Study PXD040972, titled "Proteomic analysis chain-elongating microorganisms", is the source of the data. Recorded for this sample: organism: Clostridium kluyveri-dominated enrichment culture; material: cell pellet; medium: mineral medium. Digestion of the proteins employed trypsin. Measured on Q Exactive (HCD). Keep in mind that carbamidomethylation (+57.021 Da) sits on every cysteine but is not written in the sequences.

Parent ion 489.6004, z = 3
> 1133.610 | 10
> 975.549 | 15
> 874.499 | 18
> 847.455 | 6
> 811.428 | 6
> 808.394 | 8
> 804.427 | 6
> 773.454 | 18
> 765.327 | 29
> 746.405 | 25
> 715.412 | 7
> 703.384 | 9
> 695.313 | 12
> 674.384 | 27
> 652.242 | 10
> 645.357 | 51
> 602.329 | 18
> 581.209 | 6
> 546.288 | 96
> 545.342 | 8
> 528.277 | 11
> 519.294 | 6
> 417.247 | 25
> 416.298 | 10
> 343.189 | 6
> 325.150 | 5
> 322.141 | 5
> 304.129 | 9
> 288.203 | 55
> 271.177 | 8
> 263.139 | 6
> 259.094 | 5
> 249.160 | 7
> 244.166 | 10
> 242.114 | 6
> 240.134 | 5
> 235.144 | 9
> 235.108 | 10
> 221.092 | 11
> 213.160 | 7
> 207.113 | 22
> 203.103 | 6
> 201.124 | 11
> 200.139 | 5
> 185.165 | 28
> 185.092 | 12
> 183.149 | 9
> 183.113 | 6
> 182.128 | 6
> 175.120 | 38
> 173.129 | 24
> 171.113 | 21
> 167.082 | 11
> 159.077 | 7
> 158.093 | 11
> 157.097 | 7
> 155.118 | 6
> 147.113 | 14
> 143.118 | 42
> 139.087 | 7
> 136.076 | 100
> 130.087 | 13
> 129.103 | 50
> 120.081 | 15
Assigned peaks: {"175.12": "y1 +R", "288.20": "y2 +I", "417.25": "y3 +E", "546.29": "y4 +E", "645.36": "y5 +V", "746.41": "y6 +T", "847.46": "y7 +T", "519.29": "b5", "158.09": "y1-17", "271.18": "y2-17", "528.28": "y4-18", "602.33": "b6-18", "703.38": "b7-18", "804.43": "b8-18", "143.12": "VA-28 internal", "159.08": "GT internal", "171.11": "VA internal", "173.13": "TV-28 internal", "183.11": "TV-18 internal", "185.09": "TT-18 internal", "201.12": "TV internal", "203.10": "TT internal", "207.11": "AY-28 internal", "221.09": "YG internal", "235.11": "AY internal", "259.09": "EE internal", "304.13": "YGT-18 internal", "322.14": "YGT internal", "136.08": "immonium Y"}
Possible sequences:
- KVAYGTTTVEEIR | 98%
Modified residues: none
Monoisotopic mass: 1465.7777 Da
Precursor mass error: +1.2 ppm
Matched intensity: 61%
Backbone bonds with an ion: 8 of 12
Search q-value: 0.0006